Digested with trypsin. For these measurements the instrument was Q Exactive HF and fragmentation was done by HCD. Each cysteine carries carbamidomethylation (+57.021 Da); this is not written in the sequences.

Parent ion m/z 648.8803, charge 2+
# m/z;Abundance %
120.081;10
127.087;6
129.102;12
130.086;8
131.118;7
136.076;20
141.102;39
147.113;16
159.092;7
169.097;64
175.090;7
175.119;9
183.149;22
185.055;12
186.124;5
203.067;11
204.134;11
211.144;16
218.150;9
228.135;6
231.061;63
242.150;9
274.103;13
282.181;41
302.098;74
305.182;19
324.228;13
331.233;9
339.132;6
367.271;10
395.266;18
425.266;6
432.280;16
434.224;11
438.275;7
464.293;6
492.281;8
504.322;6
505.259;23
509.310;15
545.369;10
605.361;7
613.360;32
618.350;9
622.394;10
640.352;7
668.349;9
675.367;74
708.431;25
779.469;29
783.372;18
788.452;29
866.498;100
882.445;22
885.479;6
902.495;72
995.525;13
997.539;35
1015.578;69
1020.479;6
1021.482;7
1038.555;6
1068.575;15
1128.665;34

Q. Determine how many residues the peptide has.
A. 13 residues long.

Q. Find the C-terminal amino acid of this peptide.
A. Lysine, written K.

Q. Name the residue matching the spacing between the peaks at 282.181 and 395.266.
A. It works out to 113.085, which fits leucine or isoleucine (L/I) (residue mass 113.084).

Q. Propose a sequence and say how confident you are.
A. APILNIGIAETGK (prob. 99%)

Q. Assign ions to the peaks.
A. 129.10 is y1-H2O; 130.09 is y1-NH3; 141.10 is a2; 147.11 is y1; 169.10 is b2; 183.15 is internal-PI-CO; 186.12 is y2-H2O; 204.13 is y2; 211.14 is internal-PI; 228.14 is internal-LN; 242.15 is internal-GIA; 282.18 is b3; 305.18 is y3; 324.23 is internal-PIL; 367.27 is a4; 395.27 is b4; 434.22 is y4; 492.28 is b5-NH3; 505.26 is y5; 509.31 is b5; 605.36 is b6-NH3; 613.36 is y12^2; 618.35 is y6; 622.39 is b6; 675.37 is y7; 788.45 is y8; 885.48 is y9-NH3; 902.50 is y9; 1015.58 is y10; 1128.67 is y11
Further peaks fit a co-eluting peptide: DDAMSAYITLAK, charge 2, m/z 649.82; its peaks: 218.15 is y2; 231.06 is b2; 302.10 is b3; 331.23 is y3; 432.28 is y4; 545.37 is y5; 708.43 is y6; 779.47 is y7; 866.50 is y8; 997.54 is y9; 1068.58 is y10